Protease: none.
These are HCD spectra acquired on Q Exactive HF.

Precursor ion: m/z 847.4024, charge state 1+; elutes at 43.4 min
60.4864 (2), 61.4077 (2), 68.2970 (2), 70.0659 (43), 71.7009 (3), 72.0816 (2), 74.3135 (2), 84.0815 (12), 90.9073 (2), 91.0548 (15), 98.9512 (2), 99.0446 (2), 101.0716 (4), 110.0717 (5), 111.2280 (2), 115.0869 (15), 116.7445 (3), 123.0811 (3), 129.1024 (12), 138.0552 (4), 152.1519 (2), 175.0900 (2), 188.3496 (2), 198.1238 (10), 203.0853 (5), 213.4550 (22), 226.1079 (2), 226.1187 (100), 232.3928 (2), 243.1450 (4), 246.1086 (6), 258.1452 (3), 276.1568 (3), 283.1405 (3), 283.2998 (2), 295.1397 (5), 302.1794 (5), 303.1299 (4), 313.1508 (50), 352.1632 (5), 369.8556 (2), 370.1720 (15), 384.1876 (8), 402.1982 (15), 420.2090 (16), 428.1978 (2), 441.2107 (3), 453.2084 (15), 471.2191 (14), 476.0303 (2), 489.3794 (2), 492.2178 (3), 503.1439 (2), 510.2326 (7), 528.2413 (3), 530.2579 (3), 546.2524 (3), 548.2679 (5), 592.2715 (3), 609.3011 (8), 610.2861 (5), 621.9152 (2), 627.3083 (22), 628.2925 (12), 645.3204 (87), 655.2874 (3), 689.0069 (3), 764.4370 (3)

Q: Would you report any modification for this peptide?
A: No modification to report.

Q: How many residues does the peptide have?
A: A total of 9 residues.

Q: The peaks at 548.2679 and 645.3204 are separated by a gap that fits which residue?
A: The gap comes to 97.0525. The residue that fits is proline (P), residue mass 97.0528.

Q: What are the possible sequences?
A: AMPQSGTGV (secure)

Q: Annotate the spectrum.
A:
645.3204,y7
313.1508,int(PQS)
70.0659,immonium P
627.3083,y7-H2O
420.2090,y5
402.1982,y5-H2O
370.1720,int(PQSG)
471.2191,int(PQSGT)
628.2925,y7-NH3
246.1086,int(SGT)
203.0853,b2
295.1397,int(PQS-H2O)
548.2679,y6
303.1299,int(SGTG)
101.0716,immonium Q
276.1568,y3
258.1452,y3-H2O
530.2579,y6-H2O
528.2413,int(PQSGTG)
655.2874,b7-H2O
428.1978,b4
72.0816,immonium V
175.0900,a2